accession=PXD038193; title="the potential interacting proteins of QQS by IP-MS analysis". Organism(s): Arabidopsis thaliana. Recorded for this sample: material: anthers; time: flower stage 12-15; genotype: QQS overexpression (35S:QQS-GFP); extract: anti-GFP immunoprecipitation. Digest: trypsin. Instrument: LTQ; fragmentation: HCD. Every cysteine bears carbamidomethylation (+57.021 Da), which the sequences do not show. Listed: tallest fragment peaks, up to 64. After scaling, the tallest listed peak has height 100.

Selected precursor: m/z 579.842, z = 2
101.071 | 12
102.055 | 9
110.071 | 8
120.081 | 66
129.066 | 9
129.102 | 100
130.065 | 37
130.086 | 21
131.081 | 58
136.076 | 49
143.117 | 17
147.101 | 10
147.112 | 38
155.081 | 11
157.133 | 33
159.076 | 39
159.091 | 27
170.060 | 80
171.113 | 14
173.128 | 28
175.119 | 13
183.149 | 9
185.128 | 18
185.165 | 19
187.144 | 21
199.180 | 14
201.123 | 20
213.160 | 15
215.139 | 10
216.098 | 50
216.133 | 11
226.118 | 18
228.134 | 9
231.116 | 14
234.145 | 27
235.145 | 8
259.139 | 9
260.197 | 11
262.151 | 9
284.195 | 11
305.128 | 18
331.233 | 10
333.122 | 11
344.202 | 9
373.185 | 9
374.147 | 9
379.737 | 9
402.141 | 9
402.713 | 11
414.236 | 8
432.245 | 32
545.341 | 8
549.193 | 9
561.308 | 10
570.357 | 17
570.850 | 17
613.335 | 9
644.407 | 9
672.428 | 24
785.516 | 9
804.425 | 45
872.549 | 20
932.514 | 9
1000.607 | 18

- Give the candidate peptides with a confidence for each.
  SAGASILEVALK
Confidence in the match: 99%

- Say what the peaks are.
  E immonium 102.06 | y1-H2O 129.10 | y1-NH3 130.09 | a2 131.08 | y1 147.11 | b2 159.08 | b3 216.10 | y2 260.20 | int(VAL) 284.20 | y3 331.23 | y6 672.43 | y7 785.52 | y8 872.55 | y10 1000.61

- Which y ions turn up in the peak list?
  y1, y2, y3, y6, y7, y8 and y10.